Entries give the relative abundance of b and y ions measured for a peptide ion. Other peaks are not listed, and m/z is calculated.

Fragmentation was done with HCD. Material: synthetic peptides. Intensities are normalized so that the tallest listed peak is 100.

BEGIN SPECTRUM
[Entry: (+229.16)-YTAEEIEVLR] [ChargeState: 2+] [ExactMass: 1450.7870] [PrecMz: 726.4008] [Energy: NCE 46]
# m/z (Th)	norm. int.	annotation
175.119	100	y1
288.203	15	y2
387.271	25	y3
393.234	34	b1
494.281	27	b2
516.314	5	y4
565.318	30	b3
629.398	15	y5
694.361	65	b4
758.441	9	y6
823.404	94	b5
887.483	2	y7
936.488	15	b6
958.520	6	y8
1059.568	6	y9
1065.530	12	b7
END SPECTRUM

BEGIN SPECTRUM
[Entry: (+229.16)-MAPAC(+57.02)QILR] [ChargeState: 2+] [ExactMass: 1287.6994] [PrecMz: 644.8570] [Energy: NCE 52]
# m/z (Th)	norm. int.	annotation
175.119	100	y1
288.203	8	y2
345.192	3	y5++
361.211	54	b1
401.287	2	y3
432.248	72	b2
529.301	7	b3
600.338	22	b4
689.376	2	y5
760.368	5	b5
857.466	2	y7
888.427	1	b6
928.503	1	y8
END SPECTRUM

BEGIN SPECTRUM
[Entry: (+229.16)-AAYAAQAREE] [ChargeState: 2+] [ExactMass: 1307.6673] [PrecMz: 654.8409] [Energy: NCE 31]
# m/z (Th)	norm. int.	annotation
148.060	5	y1
277.103	8	y2
301.207	70	b1
372.244	59	b2
433.204	8	y3
504.241	8	y4
516.793	100	b8++
535.308	47	b3
581.314	93	b9++
606.345	60	b4
632.300	14	y5
677.382	53	b5
703.337	21	y6
774.374	39	y7
805.441	43	b6
876.478	27	b7
937.437	37	y8
1008.474	51	y9
END SPECTRUM

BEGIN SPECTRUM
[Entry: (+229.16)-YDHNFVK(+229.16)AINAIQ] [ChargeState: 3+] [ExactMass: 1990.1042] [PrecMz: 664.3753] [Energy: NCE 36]
# m/z (Th)	norm. int.	annotation
147.076	56	y1
260.160	14	y2
323.163	27	b3++
380.185	100	b4++
393.234	5	b1
453.719	46	b5++
503.253	9	b6++
508.260	33	b2
645.319	19	b3
681.882	22	b7++
717.401	21	b8++
759.362	6	b4
773.943	11	b9++
830.964	32	b10++
866.483	21	b11++
906.431	3	b5
923.025	2	b12++
986.620	3	y7
1005.499	2	b6
1085.688	1	y8
END SPECTRUM

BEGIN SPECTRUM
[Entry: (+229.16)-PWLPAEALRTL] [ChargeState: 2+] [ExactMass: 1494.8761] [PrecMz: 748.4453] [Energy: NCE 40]
# m/z (Th)	norm. int.	annotation
233.150	7	y2
389.251	9	y3
513.302	93	b2
573.372	34	y5
626.386	100	b3
632.374	13	b9++
794.476	14	b5
870.504	94	y8
923.519	26	b6
983.588	20	y9
994.556	21	b7
1169.668	15	y10
END SPECTRUM

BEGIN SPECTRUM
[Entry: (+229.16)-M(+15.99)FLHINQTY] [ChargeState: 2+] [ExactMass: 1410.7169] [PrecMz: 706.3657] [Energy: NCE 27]
# m/z (Th)	norm. int.	annotation
182.081	11	y1
283.129	10	y2
377.206	5	b1
387.712	81	b4++
411.187	10	y3
444.254	24	b5++
501.276	81	b6++
524.274	15	b2
565.305	100	b7++
615.829	42	b8++
637.358	51	b3
774.417	88	b4
887.501	46	b5
1001.544	17	b6
1035.526	1	y8
1129.603	2	b7
END SPECTRUM